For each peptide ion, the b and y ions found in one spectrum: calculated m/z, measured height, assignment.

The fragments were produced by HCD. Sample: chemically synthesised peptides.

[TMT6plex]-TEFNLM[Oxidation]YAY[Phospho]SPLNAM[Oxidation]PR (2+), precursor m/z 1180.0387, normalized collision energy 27
272.1717 | 100% y2+
460.2605 | 72% b2+
834.4559 | 62% b5+
604.2872 | 49% y5+
721.3718 | 49% b4+
607.3289 | 47% b3+
981.4913 | 45% b6+
814.4240 | 41% y7+
331.2179 | 38% b1+
1378.5861 | 28% y11+
901.4560 | 27% y8+
419.2071 | 25% y3+
490.2442 | 23% y4+
1525.6215 | 16% y12+
175.1190 | 13% y1+
1545.6534 | 13% b10+
1458.6213 | 10% b9+
1638.7056 | 8% y13+
1899.8169 | 7% y15+

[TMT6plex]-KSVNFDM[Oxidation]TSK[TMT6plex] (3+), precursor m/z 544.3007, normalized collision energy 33
544.3656 | 100% b3+
463.3078 | 94% y2+
658.4086 | 80% b4+
564.3555 | 75% y3+
376.2757 | 57% y1+
445.2972 | 34% b2+
711.3909 | 22% y4+
826.4178 | 19% y5+
920.5039 | 16% b6+
805.4769 | 13% b5+
356.1991 | 8% y4++
403.2421 | 8% b5++
329.7079 | 5% b4++
460.7556 | 5% b6++
973.4862 | 4% y6+

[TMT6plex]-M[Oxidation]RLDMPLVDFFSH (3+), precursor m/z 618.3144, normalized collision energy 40
156.0768 | 100% y1+
243.1088 | 38% y2+
658.8488 | 31% b9++
381.2125 | 21% b4++
551.8011 | 10% b7++
495.2591 | 6% b6++
390.1772 | 5% y3+
601.3354 | 5% b8++
537.2456 | 3% y4+
761.4177 | 3% b4+
1316.6904 | 3% b9+
446.7328 | 2% b5++
652.2725 | 2% y5+
732.3831 | 2% b10++
751.3409 | 2% y6+
961.4778 | 2% y8+
738.8688 | 1% y12++
864.4250 | 1% y7+
892.4582 | 1% b5+

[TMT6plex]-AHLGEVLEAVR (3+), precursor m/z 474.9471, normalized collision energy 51
301.2073 | 100% b1+
438.2662 | 95% b2+
175.1190 | 37% y1+
219.6367 | 15% b2++
345.2245 | 15% y3+
304.6895 | 10% b4++
474.2671 | 10% y4+
587.3511 | 8% y5+
608.3718 | 7% b4+
551.3503 | 6% b3+
737.4144 | 4% b5+
274.1874 | 3% y2+
276.1788 | 3% b3++
369.2108 | 3% b5++
686.4196 | 3% y6+
872.4836 | 2% y8+

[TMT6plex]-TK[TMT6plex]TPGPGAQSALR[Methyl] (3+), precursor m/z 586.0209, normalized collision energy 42
189.1346 | 100% y1+
395.2654 | 47% b3++
967.5320 | 42% y10+
472.3025 | 39% b5++
549.3396 | 36% b7++
584.8582 | 31% b8++
648.8875 | 30% b9++
344.7415 | 26% b2++
373.2558 | 26% y3+
692.4034 | 24% b10++
813.4577 | 18% y8+
331.2179 | 16% b1+
716.4050 | 16% y7+
870.4792 | 15% y9+
407.2325 | 13% y8++
460.2878 | 12% y4+
588.3464 | 11% y5+
727.9220 | 10% b11++
789.5234 | 9% b3+
688.4758 | 8% b2+
713.4224 | 8% y12++
659.3835 | 7% y6+
1068.5796 | 6% y11+
484.2696 | 5% y10++
302.2187 | 4% y2+
943.5977 | 4% b5+
435.7432 | 3% y9++
784.4641 | 3% b12++
443.7917 | 1% b4++
520.8289 | 1% b6++
1168.7090 | 1% b8+
1383.7997 | 1% b10+

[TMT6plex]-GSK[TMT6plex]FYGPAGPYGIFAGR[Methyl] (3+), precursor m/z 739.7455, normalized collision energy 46
549.8210 | 100% b6++
189.1346 | 85% y1+
662.3767 | 77% b9++
634.3671 | 55% y6+
521.3103 | 40% b5++
439.7787 | 33% b4++
633.8660 | 32% b8++
374.2237 | 26% b2+
366.2444 | 24% b3++
464.2616 | 24% y4+
287.1917 | 20% b1+
317.1932 | 17% y3+
797.4304 | 16% y7+
951.5047 | 16% y9+
894.4832 | 15% y8+
731.4816 | 13% b3+
246.1561 | 12% y2+
1176.6160 | 11% y12+
598.3474 | 10% b7++
878.5500 | 9% b4+
1022.5418 | 9% y10+
1098.6348 | 9% b6+
1119.5946 | 8% y11+
560.3009 | 6% y11++
792.4348 | 5% b11++
1041.6133 | 5% b5+
1339.6793 | 5% y13+
820.9455 | 3% b12++
1323.7461 | 3% b9+
1486.7478 | 3% y14+

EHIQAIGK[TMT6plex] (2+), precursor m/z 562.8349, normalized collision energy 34
267.1088 | 100% b2+
433.2972 | 83% y2+
380.1928 | 52% b3+
546.3813 | 42% y3+
617.4184 | 42% y4+
745.4769 | 34% y5+
376.2757 | 17% y1+
858.5610 | 17% y6+
579.2885 | 11% b5+
508.2514 | 9% b4+
692.3726 | 4% b6+

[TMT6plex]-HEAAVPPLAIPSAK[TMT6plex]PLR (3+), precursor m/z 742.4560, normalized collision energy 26
737.4144 | 100% b5+
997.6356 | 85% y7+
638.3459 | 51% b4+
744.9768 | 42% y12++
499.3214 | 31% y7++
1488.9464 | 20% y12+
417.7372 | 17% b6++
369.2108 | 15% b5++
567.3088 | 14% b3+
1391.8936 | 13% y11+
319.6766 | 11% b4++
496.2717 | 11% b2+
284.1581 | 10% b3++
1181.7567 | 10% y9+
367.2291 | 9% b1+
1110.7196 | 9% y8+
555.8635 | 7% y8++
696.4504 | 7% y11++
175.1190 | 6% y1+
385.2558 | 5% y3+
900.5828 | 5% y6+
1115.6411 | 5% b9+
1294.8408 | 5% y10+
522.8056 | 3% b8++
558.3242 | 3% b9++
591.3820 | 3% y9++
466.2636 | 2% b7++
794.5110 | 2% y13++
813.5508 | 2% y5+
834.4671 | 2% b6+
930.0695 | 2% y16++
1228.7251 | 2% b10+
865.5482 | 1% y15++
921.0561 | 1% b14++
1044.6040 | 1% b8+

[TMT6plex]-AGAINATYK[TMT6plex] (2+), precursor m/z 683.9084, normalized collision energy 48
429.2659 | 100% b3+
358.2288 | 68% b2+
656.3929 | 41% b5+
301.2073 | 35% b1+
376.2757 | 33% y1+
542.3500 | 28% b4+
539.3391 | 21% y2+
727.4300 | 13% b6+
640.3867 | 12% y3+
711.4238 | 7% y4+
825.4668 | 6% y5+
828.4777 | 4% b7+
938.5508 | 1% y6+

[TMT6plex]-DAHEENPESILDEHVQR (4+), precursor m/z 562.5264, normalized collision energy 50
416.2343 | 100% b2+
345.1971 | 80% b1+
553.2932 | 43% b3+
277.1502 | 41% b3++
175.1190 | 32% y1+
341.6715 | 26% b4++
402.2459 | 26% y3+
668.3475 | 21% y5+
463.2143 | 20% b6++
406.1928 | 19% b5++
539.3049 | 19% y4+
303.1775 | 18% y2+
783.3744 | 16% y6+
682.3358 | 13% b4+
896.4584 | 9% y7+
925.4213 | 9% b6+
270.1561 | 6% y4++
811.3784 | 6% b5+
392.1908 | 5% y6++
1096.5746 | 4% y9+
511.7407 | 3% b7++
1009.5425 | 2% y8+
409.2106 | 1% y10+++
448.7329 | 1% y7++
1225.6172 | 1% y10+

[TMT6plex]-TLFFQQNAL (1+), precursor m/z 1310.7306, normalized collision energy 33
591.3704 | 100% b3+
444.3019 | 66% b2+
738.4388 | 63% b4+
866.4974 | 57% b5+
331.2179 | 39% b1+
1108.5989 | 32% b7+
994.5559 | 30% b6+
1179.6360 | 17% b8+
445.2405 | 2% y4+

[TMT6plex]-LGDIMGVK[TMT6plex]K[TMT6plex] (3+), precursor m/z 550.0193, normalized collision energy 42
515.3027 | 100% b3+
567.3777 | 44% y6++
376.2757 | 40% y1+
653.4019 | 30% y8++
343.2543 | 27% b1+
628.3867 | 20% b4+
445.3154 | 17% y4++
733.5336 | 15% y2+
510.8356 | 14% y5++
889.6235 | 14% y4+
816.4487 | 13% b6+
759.4272 | 12% b5+
915.5171 | 11% b7+
400.2757 | 10% b2+
1020.6640 | 8% y5+
636.8911 | 7% b8++
367.2704 | 6% y2++
416.8047 | 6% y3++
624.8911 | 6% y7++

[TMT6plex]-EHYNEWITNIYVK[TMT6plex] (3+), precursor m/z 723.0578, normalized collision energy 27
638.4075 | 100% y3+
544.7536 | 96% b6++
451.7139 | 61% b5++
475.3441 | 58% y2+
376.2757 | 47% y1+
601.2956 | 43% b7++
708.8409 | 27% b9++
765.3829 | 27% b10++
651.8195 | 19% b8++
966.5822 | 17% y6+
751.4915 | 14% y4+
865.5345 | 12% y5+
902.4205 | 11% b5+
387.1926 | 9% b4++
1088.4999 | 6% b6+
496.2717 | 5% b2+
1201.5840 | 5% b7+
659.3350 | 4% b3+
773.3780 | 3% b4+
1079.6663 | 3% y7+
483.7947 | 2% y6++
319.7074 | 1% y3++
359.2128 | 1% b1+
846.9146 | 1% b11++

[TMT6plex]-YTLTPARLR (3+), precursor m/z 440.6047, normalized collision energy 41
494.2812 | 100% b2+
393.2336 | 47% b1+
175.1190 | 31% y1+
607.3653 | 27% b3+
612.3940 | 25% y5+
306.7007 | 15% y5++
288.2030 | 9% y2+
708.4130 | 8% b4+
464.2903 | 7% y8++
713.4417 | 7% y6+
927.5734 | 5% y8+
357.2245 | 4% y6++
826.5258 | 4% y7+
515.3412 | 3% y4+
413.7665 | 1% y7++
516.8056 | 1% b7++